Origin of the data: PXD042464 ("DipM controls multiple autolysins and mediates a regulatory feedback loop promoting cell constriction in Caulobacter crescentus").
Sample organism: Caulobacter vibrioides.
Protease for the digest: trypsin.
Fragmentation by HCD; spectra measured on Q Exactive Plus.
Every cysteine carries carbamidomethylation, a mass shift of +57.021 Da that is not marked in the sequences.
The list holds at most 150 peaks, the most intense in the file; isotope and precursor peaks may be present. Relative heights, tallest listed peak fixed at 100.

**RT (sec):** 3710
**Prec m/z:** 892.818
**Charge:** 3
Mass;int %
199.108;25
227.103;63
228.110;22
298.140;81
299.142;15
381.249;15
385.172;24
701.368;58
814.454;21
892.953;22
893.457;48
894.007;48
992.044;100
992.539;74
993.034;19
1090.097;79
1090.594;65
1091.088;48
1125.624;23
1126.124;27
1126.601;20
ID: ISPEAPVPVIAVEKETAMLGGAGNVAR
Est. probability: 0.60
Neutral mass: 2675.432 Da
Fragment ions: 701.368 is y(8) | 814.454 is y(9) | 992.044 is y(20)²⁺ | 1090.097 is y(22)²⁺ | 1125.624 is y(23)²⁺ | 199.108 is internal PE-CO | 227.103 is internal PE | 298.140 is internal PEA | 381.249 is internal PVIA | 385.172 is internal SPEA | 299.142 is internal PEA+i | 992.539 is y(20)²⁺+i | 993.034 is y(20)²⁺+2i | 1090.594 is y(22)²⁺+i | 1091.088 is y(22)²⁺+2i | 1126.124 is y(23)²⁺+i